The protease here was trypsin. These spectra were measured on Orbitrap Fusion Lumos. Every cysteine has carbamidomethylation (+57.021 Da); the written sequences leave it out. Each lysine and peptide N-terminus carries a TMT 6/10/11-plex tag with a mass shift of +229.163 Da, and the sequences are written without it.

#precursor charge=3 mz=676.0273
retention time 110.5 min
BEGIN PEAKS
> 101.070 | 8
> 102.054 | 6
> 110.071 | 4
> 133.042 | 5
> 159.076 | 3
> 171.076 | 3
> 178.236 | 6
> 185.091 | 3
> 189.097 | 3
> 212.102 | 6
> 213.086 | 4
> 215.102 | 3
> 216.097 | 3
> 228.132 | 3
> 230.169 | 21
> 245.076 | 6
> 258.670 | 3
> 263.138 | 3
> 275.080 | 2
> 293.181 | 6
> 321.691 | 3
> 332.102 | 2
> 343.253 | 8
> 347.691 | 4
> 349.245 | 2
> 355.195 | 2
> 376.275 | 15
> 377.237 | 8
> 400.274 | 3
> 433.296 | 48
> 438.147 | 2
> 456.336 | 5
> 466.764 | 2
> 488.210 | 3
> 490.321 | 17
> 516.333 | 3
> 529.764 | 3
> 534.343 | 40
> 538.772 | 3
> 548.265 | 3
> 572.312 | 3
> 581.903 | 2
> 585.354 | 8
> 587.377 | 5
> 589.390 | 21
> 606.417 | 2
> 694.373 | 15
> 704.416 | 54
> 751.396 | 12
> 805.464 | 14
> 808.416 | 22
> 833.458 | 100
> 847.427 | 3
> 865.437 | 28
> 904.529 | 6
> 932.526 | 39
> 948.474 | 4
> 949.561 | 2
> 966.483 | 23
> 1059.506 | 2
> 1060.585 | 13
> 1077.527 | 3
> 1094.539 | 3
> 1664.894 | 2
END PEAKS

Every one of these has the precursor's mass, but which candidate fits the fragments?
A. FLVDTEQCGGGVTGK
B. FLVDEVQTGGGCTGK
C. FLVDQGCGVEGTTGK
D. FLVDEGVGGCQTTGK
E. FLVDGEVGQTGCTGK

Best fit: B

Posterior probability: 99%
Annotation:
b(5): 833.458
b(4): 704.416
y(2): 433.296
y(3): 534.343
b(6): 932.526
y(7): 865.437
y(8): 966.483
y(6): 808.416
intact tag: 230.169
b(3): 589.390
b(2): 490.321
y(4): 694.373
y(1): 376.275
a(5): 805.464
b(7): 1060.585
y(5): 751.396
immonium Q: 101.070
b(1): 377.237
immonium E: 102.054
internal-DE: 245.076
a(6): 904.529
immonium C(cam): 133.042
y(4)++: 347.691
y(8)-H2O: 948.474
y(9): 1094.539
internal-VQ: 228.132
y(3)-H2O++: 258.670
internal-TG: 159.076
internal-TGG: 216.097
internal-VD: 215.102
y(7)-H2O: 847.427
y(3)-H2O: 516.333
y(9)-H2O++: 538.772
internal-GGGC: 332.102
internal-GGC: 275.080
a(1): 349.245